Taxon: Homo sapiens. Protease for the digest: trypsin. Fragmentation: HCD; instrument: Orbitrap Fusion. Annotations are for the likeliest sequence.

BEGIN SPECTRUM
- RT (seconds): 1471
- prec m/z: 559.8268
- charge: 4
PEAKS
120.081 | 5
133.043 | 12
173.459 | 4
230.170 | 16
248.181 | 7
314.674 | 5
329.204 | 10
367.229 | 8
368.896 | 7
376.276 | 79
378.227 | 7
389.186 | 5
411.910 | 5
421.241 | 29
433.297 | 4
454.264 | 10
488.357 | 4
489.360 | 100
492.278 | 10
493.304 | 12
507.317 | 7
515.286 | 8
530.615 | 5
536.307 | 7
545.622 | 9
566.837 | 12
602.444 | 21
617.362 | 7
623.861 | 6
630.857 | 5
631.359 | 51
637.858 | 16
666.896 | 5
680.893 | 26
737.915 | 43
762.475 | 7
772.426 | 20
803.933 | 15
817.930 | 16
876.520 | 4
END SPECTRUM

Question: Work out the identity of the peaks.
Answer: y1 +K(tmt) (376.276); y2 +I (489.360); y3 +L (602.444); y4 +C(cam) (762.475); y5 +N (876.520); b1 +(tmt)-H (367.229); b3++ +FN (314.674); b4++ +K(tmt) (493.304); b4+++ (329.204); b5++ +F (566.837); b5+++ (378.227); b6++ +E (631.359); b6+++ (421.241); b7++ +V (680.893); b7+++ (454.264); b8++ +N (737.915); b8+++ (492.278); b9++ +C(cam) (817.930); b9+++ (545.622); immonium F (120.081); immonium C(cam) (133.043); whole tag (230.170)

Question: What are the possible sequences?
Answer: (tmt)-HFNK(tmt)FEVNC(cam)LIK(tmt) (99%)